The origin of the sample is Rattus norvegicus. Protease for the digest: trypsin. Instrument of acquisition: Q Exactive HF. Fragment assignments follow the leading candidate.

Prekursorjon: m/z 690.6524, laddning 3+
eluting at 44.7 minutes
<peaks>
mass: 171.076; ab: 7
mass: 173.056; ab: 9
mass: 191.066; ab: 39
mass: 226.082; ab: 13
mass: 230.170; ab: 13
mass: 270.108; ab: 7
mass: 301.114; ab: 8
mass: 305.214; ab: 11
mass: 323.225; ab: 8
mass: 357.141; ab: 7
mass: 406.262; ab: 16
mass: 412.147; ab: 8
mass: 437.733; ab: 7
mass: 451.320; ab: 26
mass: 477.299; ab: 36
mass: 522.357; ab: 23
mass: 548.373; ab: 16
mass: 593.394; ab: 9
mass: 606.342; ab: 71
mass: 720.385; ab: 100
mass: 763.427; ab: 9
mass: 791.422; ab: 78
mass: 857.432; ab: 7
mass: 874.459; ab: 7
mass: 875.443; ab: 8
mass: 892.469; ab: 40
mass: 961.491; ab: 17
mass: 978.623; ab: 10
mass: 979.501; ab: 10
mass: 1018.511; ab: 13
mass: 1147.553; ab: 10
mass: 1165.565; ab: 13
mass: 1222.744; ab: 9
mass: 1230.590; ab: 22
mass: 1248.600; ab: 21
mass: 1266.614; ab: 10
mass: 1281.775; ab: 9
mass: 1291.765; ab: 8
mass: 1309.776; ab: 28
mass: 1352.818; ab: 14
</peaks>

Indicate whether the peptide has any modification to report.
Reportable modification: yes; a TMTpro tag on the N-terminus.

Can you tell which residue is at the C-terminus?
Aspartate [D].

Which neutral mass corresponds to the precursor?
In daltons, 2068.935, from (m/z − 1.00728) × 3.

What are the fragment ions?
191.066  y(2) +GD
406.262  b(1) +(+304.21)-T
477.299  b(2) +A
606.342  b(3) +E
720.385  b(4) +N
791.422  b(5) +A
892.469  b(6) +T
979.501  b(7) +S
1165.565  b(9) +GE
1266.614  b(10) +T
173.056  y(2)-H2O
301.114  y(4)-H2O
874.459  b(6)-H2O
875.443  b(6)-NH3
961.491  b(7)-H2O
1018.511  b(8)-H2O
1147.553  b(9)-H2O
1248.600  b(10)-H2O
763.427  a(5)
305.214  cleaved tag

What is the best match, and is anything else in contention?
(+304.21)-TAENATSGETLEENGAGD
Estimated confidence: almost certain, 99%

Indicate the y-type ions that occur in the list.
y2.

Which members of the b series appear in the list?
b1, b2, b3, b4, b5, b6, b7, b9 and b10.